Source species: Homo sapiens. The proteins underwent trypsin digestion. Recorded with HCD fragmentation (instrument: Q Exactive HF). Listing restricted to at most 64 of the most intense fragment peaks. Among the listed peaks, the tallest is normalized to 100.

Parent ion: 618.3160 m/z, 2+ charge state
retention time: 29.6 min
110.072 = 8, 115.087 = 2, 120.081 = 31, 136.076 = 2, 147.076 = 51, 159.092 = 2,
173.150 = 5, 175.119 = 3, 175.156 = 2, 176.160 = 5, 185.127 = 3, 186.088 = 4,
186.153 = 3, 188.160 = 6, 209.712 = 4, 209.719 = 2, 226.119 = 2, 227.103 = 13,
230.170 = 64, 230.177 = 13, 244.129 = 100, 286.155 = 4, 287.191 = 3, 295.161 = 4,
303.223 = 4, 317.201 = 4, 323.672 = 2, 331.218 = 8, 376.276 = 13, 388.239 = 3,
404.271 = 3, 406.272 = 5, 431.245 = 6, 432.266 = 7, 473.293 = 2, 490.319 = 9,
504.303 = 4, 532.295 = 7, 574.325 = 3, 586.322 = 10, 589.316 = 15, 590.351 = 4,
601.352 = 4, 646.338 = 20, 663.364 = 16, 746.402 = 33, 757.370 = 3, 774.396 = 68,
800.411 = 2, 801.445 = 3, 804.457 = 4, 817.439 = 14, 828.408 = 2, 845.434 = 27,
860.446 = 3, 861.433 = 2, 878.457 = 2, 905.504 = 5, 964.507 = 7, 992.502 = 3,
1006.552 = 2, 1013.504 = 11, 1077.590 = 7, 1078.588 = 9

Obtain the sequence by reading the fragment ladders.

The precursor, m/z 618.3160 with charge state 2+, has neutral mass 1234.617 Da.

b ladder, starting at 1.007 for a proton, read from the N-terminus:
b1 317.201: +316.194 = S with the terminal +229.16
b2 431.245: +114.044 = N
b3 532.295: +101.050 = T
b4 589.316: +57.021 = G
b5 646.338: +57.022 = G
b6 774.396: +128.058 = Q
b7 845.434: +71.038 = A
b8 992.502: +147.068 = F
What is left from the last b ion to MH+ less water: 225.11 = perhaps P + Q (order unknown)

Reading, N- to C-terminus: [TMT6plex]-SNTGGQAF[225.11] (unresolved stretches are given as masses).

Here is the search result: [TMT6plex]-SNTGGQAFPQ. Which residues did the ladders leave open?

The gap of 225.11 is PQ, calculated 225.111.
Peptide mass: 1234.615 Da (calculated).

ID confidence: 0.99
Peak labels: 147.076 -> y1 | 244.129 -> y2 | 317.201 -> b1 | 431.245 -> b2 | 532.295 -> b3 | 589.316 -> b4 | 646.338 -> b5 | 774.396 -> b6 | 845.434 -> b7 | 992.502 -> b8 | 226.119 -> y2-H2O | 227.103 -> y2-NH3 | 757.370 -> b6-NH3 | 828.408 -> b7-NH3 | 504.303 -> a3 | 746.402 -> a6 | 817.439 -> a7 | 964.507 -> a8 | 186.088 -> internal GQ | 120.081 -> imm(F) | 230.170 -> tag ion